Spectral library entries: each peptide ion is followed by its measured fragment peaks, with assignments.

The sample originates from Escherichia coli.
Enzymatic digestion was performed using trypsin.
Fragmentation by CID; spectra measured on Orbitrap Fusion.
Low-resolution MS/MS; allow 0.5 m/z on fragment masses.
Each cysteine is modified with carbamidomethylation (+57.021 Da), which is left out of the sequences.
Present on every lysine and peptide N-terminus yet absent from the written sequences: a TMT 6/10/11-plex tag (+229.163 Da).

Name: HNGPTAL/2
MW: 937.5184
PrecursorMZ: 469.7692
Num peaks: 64
172.0 2
203.1 2 y(2)
232.1 1
269.8 3
295.6 1
301.1 8
318.2 3
319.8 3
327.3 1
337.2 1
345.8 3
346.7 3
350.5 1
351.2 15
354.9 3
359.7 54
360.7 4
367.3 9 b(1)
368.0 2
368.8 32 b(5)^2
372.5 4
373.7 1
375.1 2
376.3 3
381.3 11
382.4 10
384.2 3
386.6 12
390.2 6
395.3 100
400.1 6
401.2 8 y(4)
404.3 52 b(6)^2
406.1 1
413.2 5
419.7 2
424.2 1
440.1 11 y(5)-H2O
440.9 1
443.4 6
446.8 5
447.6 2
448.6 2
451.6 5
452.6 9
454.8 2
458.1 11 y(5)
458.9 2 y(5) iso1
460.9 55 precursor-H2O^2
463.7 2
481.3 6 b(2)
499.1 3
505.3 3
516.7 2
520.3 2
538.2 12 b(3)
539.2 13
540.2 2
572.2 3 y(6)
638.3 3
673.5 1
736.4 3 b(5)
780.3 1
807.4 2
Confidence: 0.98

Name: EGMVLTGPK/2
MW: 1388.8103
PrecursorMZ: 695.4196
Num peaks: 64
230.1 14
331.2 5 a(1)
359.3 15 b(1)
376.3 12 y(1)
416.2 8 b(2)
473.2 22 y(2)
519.2 8 a(3)
530.3 39 y(3)
531.3 11 y(3) iso1
532.2 11
547.2 32 b(3)
548.1 6 b(3) iso1
578.4 7
616.2 5
618.3 9 a(4)
629.7 5
631.3 48 y(4)
646.3 46 b(4)
647.2 6 b(4) iso1
651.1 9
652.4 6
654.3 20
655.3 6
659.3 6
660.5 4
664.4 9
665.3 4
667.2 4
672.8 15
673.6 14
674.6 13
677.4 22
678.4 5
684.6 4
686.6 51 precursor-H2O^2
731.3 6
736.3 25
737.3 4
744.5 43 y(5)
745.4 4 y(5) iso1
759.4 38 b(5)
760.7 4
794.4 8
816.4 8
842.4 7 b(6)-H2O
843.5 25 y(6)
860.4 31 b(6)
861.5 5 b(6) iso1
864.3 6
873.5 4
888.4 4
899.5 10 b(7)-H2O
917.5 20 b(7)
920.0 7
974.5 7 y(7)
1014.5 4 b(8)
1031.6 32 y(8)
1032.6 9 y(8) iso1
1160.6 15
1214.9 7
1231.2 5
1231.7 100
1232.7 17
1233.8 4
Confidence: 0.99

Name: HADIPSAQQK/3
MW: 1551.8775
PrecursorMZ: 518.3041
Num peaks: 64
232.1 7
288.1 7
299.5 8
307.8 10
316.8 12 y(3)^2
319.2 14
376.3 47 y(1)
377.1 8 y(1) iso1
382.0 9
384.1 11
388.0 6
408.1 7
409.6 8
416.9 9 b(6)-H2O^2
418.1 14
426.5 9
435.6 24
444.3 63 y(6)^2
445.1 9
445.6 8
448.3 9
452.3 34 b(7)-H2O^2
461.0 11
461.6 9 b(7)^2
469.5 18
473.2 9
475.8 7
480.4 8
481.9 7
482.8 10
484.1 7
486.6 12
489.3 22
490.2 18
490.9 7
492.4 7
495.2 8
496.1 11
496.7 8
497.9 12
500.3 57
501.5 31
504.2 52 y(2)
505.2 8 y(2) iso1
506.7 45
509.3 100
547.3 12
553.3 8 b(3)
588.4 7
589.2 36 b(9)^2
589.8 6
596.0 7
618.3 12
632.2 20 y(3)
666.3 57 b(4)
667.2 12 b(4) iso1
687.3 10
703.5 16 y(4)
717.3 14
748.2 18
804.4 15
861.3 10
886.5 9
921.5 13 b(7)
Confidence: 0.99

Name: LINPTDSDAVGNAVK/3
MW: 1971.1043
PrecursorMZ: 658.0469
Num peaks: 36
375.3 1
376.3 30 y(1)
456.3 1 b(2)
474.3 1
474.9 2
475.3 25 y(2)
475.8 4
476.4 4
543.1 2 b(8)^2
546.5 4 y(3)
570.4 4 b(3)
578.8 15 b(9)^2
579.6 5
619.3 2
628.4 33 b(10)^2
643.3 2
646.3 3
648.0 1
700.4 5 y(5)-NH3
701.3 2 y(5)-NH3 iso1
714.0 2 b(12)^2
717.4 15 y(5)
718.4 3 y(5) iso1
740.7 4
749.5 100 b(13)^2
751.1 2
751.7 1
784.8 1
790.5 7
799.0 46 b(14)^2
800.4 4
816.5 2 y(6)
883.4 2 b(6)
1156.6 4 b(9)
1157.6 2 b(9) iso1
1255.6 2 b(10)
Confidence: 0.99

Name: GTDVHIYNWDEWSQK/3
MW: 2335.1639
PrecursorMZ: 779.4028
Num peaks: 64
370.1 20
376.2 33 y(1)
503.2 49 b(3)
504.4 28 y(2)
548.1 18
565.2 32 b(8)^2
571.2 19
591.4 50 y(3)
602.4 21 b(4)
644.3 34
658.4 18 b(9)^2
679.8 19
680.4 40
681.6 18
690.1 21
713.9 19
715.8 83 b(10)^2
716.5 29
722.6 18
739.3 22 b(5)
740.1 25
742.0 19
746.2 47
747.4 19
752.9 23
754.7 19
758.4 50
759.4 27
761.6 24
762.2 21
763.2 39
764.0 45
766.6 23
768.1 77
770.3 20
805.7 19
840.1 19
844.1 27
848.4 25
852.7 47
859.3 19
859.8 21
873.3 21
873.8 21
875.3 18
887.0 20
903.3 22
906.5 30 y(5)
908.1 22 b(13)-H2O^2
908.8 20
913.4 27
917.6 100 y(12)^2
924.2 18
935.5 30
959.1 42
980.9 28 b(14)^2
986.3 37
1015.5 18 b(7)
1020.4 47
1021.5 43 y(6)
1022.5 18 y(6) iso1
1044.8 31
1045.6 21
1089.3 64
Confidence: 0.99